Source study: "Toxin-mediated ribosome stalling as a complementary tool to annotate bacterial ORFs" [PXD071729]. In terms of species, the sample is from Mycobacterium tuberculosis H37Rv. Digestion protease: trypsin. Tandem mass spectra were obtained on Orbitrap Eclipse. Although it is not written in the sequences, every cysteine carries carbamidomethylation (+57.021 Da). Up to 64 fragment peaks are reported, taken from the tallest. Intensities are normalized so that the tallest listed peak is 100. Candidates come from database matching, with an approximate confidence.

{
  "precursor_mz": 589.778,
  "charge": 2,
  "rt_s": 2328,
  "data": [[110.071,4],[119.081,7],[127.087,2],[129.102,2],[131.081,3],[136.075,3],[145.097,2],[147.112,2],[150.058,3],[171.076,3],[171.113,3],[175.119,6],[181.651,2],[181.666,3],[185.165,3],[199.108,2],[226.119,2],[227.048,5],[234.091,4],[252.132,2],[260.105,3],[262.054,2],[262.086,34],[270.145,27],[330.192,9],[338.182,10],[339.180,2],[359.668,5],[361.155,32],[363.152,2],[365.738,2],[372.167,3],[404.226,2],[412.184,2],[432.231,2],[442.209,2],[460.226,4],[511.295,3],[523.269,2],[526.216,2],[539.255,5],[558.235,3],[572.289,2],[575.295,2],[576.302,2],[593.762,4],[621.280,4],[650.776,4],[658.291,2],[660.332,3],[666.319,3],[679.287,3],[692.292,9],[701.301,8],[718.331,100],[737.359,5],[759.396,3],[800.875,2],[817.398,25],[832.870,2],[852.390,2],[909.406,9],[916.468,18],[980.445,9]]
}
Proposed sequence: TPAGDAVNDYR (98%)
Calculated monoisotopic mass: 1177.5364 Da | Bonds covered: 8 of 10 | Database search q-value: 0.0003 | Source protein: Dihydroorotate dehydrogenase (quinone) (pyrD, P9WHL1) | Location: 150-160 | Taxon: Mycobacterium tuberculosis | Observed mass: 1177.541 Da
What each peak is:
ion	m/z
b3	270.145
y2	338.182
y8	909.406
y9	980.445
y1	175.119
y6	737.359
y10 2+	539.255
a2	171.113
y5	666.319
immonium Y	136.075
b2	199.108
y7	852.390
b3-H2O	252.132
Probable co-eluting peptide: TCVVPGCGATR, charge 2, m/z 589.28; its peaks: b2 262.086, b3 361.155, y4 404.226, b4 460.226, y6 621.280, y7 718.331, y8 817.398, y9 916.468